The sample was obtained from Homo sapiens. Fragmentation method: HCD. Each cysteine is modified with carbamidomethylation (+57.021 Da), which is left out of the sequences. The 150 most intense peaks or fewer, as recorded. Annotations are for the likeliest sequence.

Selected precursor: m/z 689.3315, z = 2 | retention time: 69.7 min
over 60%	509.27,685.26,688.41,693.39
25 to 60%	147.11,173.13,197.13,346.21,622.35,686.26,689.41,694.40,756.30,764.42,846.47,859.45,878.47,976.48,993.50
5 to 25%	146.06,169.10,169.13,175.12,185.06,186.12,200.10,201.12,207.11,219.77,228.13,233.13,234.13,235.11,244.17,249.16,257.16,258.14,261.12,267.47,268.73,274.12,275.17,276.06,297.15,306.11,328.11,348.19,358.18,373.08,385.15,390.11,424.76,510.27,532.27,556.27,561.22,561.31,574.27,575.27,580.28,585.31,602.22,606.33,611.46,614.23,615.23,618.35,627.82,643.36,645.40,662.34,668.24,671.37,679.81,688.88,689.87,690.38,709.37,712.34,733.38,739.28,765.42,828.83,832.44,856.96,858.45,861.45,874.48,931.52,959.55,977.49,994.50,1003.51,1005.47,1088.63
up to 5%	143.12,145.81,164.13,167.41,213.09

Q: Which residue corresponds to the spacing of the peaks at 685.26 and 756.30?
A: The residue mass of alanine (A) is 71.04, which matches the gap of 71.04.

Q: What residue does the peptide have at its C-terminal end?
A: Lysine (K)

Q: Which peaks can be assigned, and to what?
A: 147.11 is y1 +K | 275.17 is y2 +Q | 346.21 is y3 +A | 509.27 is y4 +Y | 622.35 is y5 +L | 693.39 is y6 +A | 764.42 is y7 +A | 878.47 is y8 +N | 993.50 is y9 +D | 385.15 is b3 +(pyro)-QIC | 614.23 is b5 +DN | 685.26 is b6 +A | 756.30 is b7 +A | 257.16 is y2-H2O | 258.14 is y2-NH3 | 861.45 is y8-NH3 | 976.48 is y9-NH3 | 207.11 is b2-H2O | 668.24 is b6-NH3 | 739.28 is b7-NH3 | 197.13 is a2 | 200.10 is internal AQ | 235.11 is internal YA | 274.12 is internal IC | 276.06 is internal CD | 348.19 is internal ALY | 390.11 is internal CDN | 510.27 is y4 isotope | 615.23 is b5 isotope | 686.26 is b6 isotope | 765.42 is y7 isotope | 977.49 is y9-NH3 isotope | 994.50 is y9 isotope

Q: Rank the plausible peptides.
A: (pyro)-QICDNAALYAQK
Match confidence: good, 90%